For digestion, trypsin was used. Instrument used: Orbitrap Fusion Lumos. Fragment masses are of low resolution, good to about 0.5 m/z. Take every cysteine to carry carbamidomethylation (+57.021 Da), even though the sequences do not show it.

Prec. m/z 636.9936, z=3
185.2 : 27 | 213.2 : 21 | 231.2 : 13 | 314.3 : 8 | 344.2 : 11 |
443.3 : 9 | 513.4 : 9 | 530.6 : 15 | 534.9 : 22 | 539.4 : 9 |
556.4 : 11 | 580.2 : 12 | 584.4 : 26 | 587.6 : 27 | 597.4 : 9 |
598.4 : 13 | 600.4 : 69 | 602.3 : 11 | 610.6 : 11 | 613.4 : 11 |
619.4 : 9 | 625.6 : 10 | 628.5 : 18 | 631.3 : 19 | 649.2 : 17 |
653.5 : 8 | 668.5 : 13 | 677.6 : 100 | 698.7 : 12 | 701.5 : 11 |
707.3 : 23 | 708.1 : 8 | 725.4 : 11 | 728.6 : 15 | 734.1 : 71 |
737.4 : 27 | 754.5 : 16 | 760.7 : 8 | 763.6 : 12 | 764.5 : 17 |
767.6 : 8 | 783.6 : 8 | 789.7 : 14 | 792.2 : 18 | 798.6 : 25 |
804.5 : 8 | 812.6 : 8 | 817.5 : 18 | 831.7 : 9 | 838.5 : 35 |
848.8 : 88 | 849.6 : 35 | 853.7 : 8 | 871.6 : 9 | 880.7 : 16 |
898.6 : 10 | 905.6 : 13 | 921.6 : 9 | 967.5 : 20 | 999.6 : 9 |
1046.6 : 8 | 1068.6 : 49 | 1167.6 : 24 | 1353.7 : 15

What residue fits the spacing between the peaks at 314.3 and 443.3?
Measured gap 129.0 versus residue mass 129.0: a match to glutamate (E).

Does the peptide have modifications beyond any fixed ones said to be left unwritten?
Nope.

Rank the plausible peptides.
VLTELGEVTETHPGEAAR
Confidence in the match: almost certain

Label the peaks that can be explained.
185.2 a2, 213.2 b2, 314.3 b3, 443.3 b4, 534.9 y10^2, 556.4 b5, 584.4 y11^2, 600.4 y6, 613.4 b6, 631.3 precursor-18^3, 649.2 y12^2, 668.5 y13-18^2, 677.6 y13^2, 734.1 y14^2, 737.4 y7, 798.6 y15^2, 838.5 y8, 848.8 y16^2, 905.6 y17^2, 967.5 y9, 1068.6 y10, 1167.6 y11, 1353.7 y13

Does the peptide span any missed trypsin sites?
Count: 0.

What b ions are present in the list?
b2, b3, b4, b5 and b6.

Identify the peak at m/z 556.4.
At m/z 556.4 the ion is b5, which denotes the first 5 residues (VLTEL), charge 1+.